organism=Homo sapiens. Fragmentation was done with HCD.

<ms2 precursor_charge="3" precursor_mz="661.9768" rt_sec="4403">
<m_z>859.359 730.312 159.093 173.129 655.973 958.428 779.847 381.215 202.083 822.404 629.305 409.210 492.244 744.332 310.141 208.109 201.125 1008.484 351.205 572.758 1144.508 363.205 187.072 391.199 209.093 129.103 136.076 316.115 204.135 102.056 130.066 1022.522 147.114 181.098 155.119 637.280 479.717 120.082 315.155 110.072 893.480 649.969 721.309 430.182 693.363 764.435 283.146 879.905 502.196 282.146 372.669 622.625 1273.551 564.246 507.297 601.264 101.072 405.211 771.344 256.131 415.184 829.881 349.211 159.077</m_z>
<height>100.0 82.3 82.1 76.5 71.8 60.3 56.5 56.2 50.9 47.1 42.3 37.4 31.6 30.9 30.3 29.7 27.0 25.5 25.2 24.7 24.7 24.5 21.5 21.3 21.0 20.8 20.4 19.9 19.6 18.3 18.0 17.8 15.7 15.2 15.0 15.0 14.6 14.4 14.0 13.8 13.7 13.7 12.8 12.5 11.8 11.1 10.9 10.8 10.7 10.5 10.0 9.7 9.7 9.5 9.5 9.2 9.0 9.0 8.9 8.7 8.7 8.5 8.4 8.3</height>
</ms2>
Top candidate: QPTVVGEEWVDDHSRET
Chance of being right: 0.99
Modifications: none | Formula: C84H126N24O32 | Error: +5.8 ppm | Source protein: Cornulin (CRNN, Q9UBG3) | Location: 434-450 | Species: Homo sapiens | Observed mass: 1982.909 Da | Order taken from the database: Q1-P2, T3-V4, G6-E7, R15-T17
Interpreted peaks: a1+ at 101.072 | y1-H2O+ at 102.056 | immonium H at 110.072 | int. GE-CO at 159.077 | immonium W at 159.093 | int. TV-CO at 173.129 | int. GE at 187.072 | int. TV at 201.125 | b2-H2O+ at 208.109 | b2-NH3+ at 209.093 | b3-NH3+ at 310.141 | y5++ at 315.155 | int. GEE at 316.115 | y6++ at 372.669 | y3+ at 405.211 | b4-NH3+ at 409.210 | int. VGEE at 415.184 | y7++ at 430.182 | y8++ at 479.717 | y4+ at 492.244 | int. GEEW at 502.196 | b5-H2O+ at 507.297 | y9-NH3++ at 564.246 | y9++ at 572.758 | y5+ at 629.305 | y10++ at 637.280 | prec-H2O+++ at 655.973 | b7-H2O+ at 693.363 | y12-H2O++ at 721.309 | y12++ at 730.312 | y6+ at 744.332 | y13++ at 779.847 | b8-H2O+ at 822.404 | y7+ at 859.359 | y15++ at 879.905 | y8+ at 958.428 | b9-H2O+ at 1008.484 | y9+ at 1144.508 | y10+ at 1273.551